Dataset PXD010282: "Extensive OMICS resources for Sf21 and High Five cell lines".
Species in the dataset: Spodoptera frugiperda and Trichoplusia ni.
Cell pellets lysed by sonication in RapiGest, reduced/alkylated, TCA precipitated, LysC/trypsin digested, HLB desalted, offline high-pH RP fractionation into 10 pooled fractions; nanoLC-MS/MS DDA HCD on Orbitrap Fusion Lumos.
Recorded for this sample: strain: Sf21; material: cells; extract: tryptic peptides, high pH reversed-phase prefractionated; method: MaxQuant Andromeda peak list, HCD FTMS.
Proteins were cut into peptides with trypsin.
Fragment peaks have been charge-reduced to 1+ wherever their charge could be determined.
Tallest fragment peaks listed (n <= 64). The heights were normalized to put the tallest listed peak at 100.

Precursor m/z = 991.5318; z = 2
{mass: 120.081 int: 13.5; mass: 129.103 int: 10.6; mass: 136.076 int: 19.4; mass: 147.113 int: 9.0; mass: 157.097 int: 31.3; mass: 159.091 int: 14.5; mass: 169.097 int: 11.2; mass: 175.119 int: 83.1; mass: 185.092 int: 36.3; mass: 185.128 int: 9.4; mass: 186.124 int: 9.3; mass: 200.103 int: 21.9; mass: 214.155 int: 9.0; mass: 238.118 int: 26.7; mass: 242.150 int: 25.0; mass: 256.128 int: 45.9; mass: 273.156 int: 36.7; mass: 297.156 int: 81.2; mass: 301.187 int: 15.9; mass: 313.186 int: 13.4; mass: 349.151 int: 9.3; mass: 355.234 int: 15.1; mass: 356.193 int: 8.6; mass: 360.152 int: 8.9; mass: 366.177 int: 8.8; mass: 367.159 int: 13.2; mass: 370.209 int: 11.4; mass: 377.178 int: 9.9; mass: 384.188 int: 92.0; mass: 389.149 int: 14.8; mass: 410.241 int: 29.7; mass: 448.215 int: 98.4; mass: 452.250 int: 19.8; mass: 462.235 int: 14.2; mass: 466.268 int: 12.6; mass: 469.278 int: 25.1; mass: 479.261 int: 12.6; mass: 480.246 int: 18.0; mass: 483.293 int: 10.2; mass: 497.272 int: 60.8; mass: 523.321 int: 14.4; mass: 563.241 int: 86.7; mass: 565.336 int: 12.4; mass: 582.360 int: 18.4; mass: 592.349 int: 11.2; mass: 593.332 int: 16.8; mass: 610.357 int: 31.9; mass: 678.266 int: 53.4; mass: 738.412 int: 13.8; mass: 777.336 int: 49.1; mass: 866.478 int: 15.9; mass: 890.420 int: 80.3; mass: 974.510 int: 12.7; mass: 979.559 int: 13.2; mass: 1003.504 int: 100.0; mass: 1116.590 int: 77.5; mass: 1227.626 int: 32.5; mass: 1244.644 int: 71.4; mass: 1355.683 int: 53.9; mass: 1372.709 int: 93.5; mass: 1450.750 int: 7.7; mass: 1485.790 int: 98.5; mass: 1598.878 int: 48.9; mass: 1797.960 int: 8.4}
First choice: SPAQLLQQIILVDDASDR
Confidence: almost certain
Calculated monoisotopic mass: 1981.0480 Da
Precursor error: +0.5 ppm
Share of listed intensity explained: 88%
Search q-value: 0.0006
Precursor neutral mass: 1981.049 Da
Order not shown by the fragments: S1-P2, S16-D17
Fragment assignments:
* 175.12 = y1 +R
* 377.18 = y3 +SD
* 448.22 = y4 +A
* 563.24 = y5 +D
* 678.27 = y6 +D
* 777.34 = y7 +V
* 890.42 = y8 +L
* 1003.50 = y9 +I
* 1116.59 = y10 +I
* 1244.64 = y11 +Q
* 1372.71 = y12 +Q
* 1485.79 = y13 +L
* 1598.88 = y14 +L
* 1797.96 = y16 +AQ
* 185.09 = b2 +SP
* 256.13 = b3 +A
* 384.19 = b4 +Q
* 497.27 = b5 +L
* 610.36 = b6 +L
* 738.41 = b7 +Q
* 866.48 = b8 +Q
* 979.56 = b9 +I
* 360.15 = y3-17
* 1227.63 = y11-17
* 1355.68 = y12-17
* 238.12 = b3-18
* 366.18 = b4-18
* 367.16 = b4-17
* 479.26 = b5-18
* 480.25 = b5-17
* 592.35 = b6-18
* 593.33 = b6-17
* 157.10 = a2
* 356.19 = a4
* 469.28 = a5
* 582.36 = a6
* 169.10 = int. PA
* 200.10 = int. AQ
* 214.16 = int. QL-28
* 242.15 = int. QL
* 297.16 = int. PAQ
* 313.19 = int. AQL
* 355.23 = int. QLL
* 370.21 = int. LQQ
* 410.24 = int. PAQL
* 483.29 = int. QLLQ
* 523.32 = int. PAQLL